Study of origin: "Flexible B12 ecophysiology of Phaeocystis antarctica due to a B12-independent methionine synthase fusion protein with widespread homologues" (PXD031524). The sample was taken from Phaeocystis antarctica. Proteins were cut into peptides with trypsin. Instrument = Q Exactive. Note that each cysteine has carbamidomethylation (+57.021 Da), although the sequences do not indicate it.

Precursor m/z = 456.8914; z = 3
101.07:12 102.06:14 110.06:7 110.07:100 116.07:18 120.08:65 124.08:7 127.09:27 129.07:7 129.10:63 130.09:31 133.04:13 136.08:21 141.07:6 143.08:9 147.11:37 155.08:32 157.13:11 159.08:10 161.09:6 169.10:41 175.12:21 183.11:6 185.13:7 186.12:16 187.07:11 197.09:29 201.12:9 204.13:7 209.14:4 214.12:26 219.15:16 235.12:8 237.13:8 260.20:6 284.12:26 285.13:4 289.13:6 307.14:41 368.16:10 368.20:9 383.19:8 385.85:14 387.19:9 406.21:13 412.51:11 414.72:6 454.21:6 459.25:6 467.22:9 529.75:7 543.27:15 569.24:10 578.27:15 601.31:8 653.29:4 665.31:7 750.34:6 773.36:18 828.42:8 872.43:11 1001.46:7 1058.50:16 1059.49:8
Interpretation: VNPGEVTEHVCK
Est. probability: 0.99
Could also be: n/a
Chemical formula: C57H93N17O20S; Calculated monoisotopic mass: 1367.6503 Da; Backbone bonds with an ion: 9 of 11; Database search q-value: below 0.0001; Protein: Small ribosomal subunit protein uS15 N-terminal domain-containing protein (PANT1444_LOCUS15265, A0A7S0HSF7); Residues: 28-39; Order not shown by the fragments: V1-N2, T7-E8
Peaks accounted for:
H immonium	110.07
y1-H2O	129.10
y2	307.14
y1	147.11
y1-NH3	130.09
b2-NH3	197.09
b2	214.12
internal PGE	284.12
y6	773.36
y9	1058.50
a2	186.12
y4	543.27
y10++	578.27
E immonium	102.06
y10+++	385.85
y3	406.21
C(cam) immonium	133.04
y7	872.43
internal TEH	368.16
y6++	387.19
internal VTEH	467.22
internal PGEV	383.19
y8	1001.46
y9++	529.75
y2-H2O	289.13